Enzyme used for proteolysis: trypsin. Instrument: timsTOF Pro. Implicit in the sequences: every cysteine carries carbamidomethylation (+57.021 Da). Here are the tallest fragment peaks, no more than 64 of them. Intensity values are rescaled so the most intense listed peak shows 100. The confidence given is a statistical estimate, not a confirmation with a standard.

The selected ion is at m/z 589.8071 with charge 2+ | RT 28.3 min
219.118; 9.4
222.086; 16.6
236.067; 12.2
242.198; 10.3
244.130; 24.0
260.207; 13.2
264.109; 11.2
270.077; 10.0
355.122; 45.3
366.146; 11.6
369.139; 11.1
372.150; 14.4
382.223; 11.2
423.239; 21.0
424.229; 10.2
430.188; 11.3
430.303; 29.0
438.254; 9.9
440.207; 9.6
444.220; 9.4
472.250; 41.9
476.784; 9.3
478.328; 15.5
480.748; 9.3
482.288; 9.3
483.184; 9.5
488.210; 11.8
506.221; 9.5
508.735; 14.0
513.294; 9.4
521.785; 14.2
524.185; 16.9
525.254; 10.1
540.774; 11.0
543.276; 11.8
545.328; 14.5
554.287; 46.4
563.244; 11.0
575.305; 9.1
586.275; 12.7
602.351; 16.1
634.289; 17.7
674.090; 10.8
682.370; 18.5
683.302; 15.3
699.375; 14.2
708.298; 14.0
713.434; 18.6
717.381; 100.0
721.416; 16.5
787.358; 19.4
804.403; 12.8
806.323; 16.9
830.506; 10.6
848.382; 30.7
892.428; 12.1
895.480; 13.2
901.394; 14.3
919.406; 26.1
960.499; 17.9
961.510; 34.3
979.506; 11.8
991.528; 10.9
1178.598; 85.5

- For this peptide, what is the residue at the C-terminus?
  Residue: lysine (K).

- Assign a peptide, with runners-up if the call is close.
  AFDKDGDGLIK (prob. 98%)

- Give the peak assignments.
  423.239: y8++
430.303: y4
444.220: b4-H2O
480.748: y9++
506.221: int(FDKD)
545.328: y5
554.287: y10++
602.351: y6
634.289: b6
699.375: y7-H2O
717.381: y7
806.323: b8
901.394: b9-H2O
919.406: b9
960.499: y9
1178.598: precursor

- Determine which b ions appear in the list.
  b6, b8 and b9.

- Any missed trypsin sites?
  It contains 1, located after K4.

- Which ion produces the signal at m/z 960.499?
  mz=960.499; ion=y9; description=the last 9 residues (DKDGDGLIK), charge 1+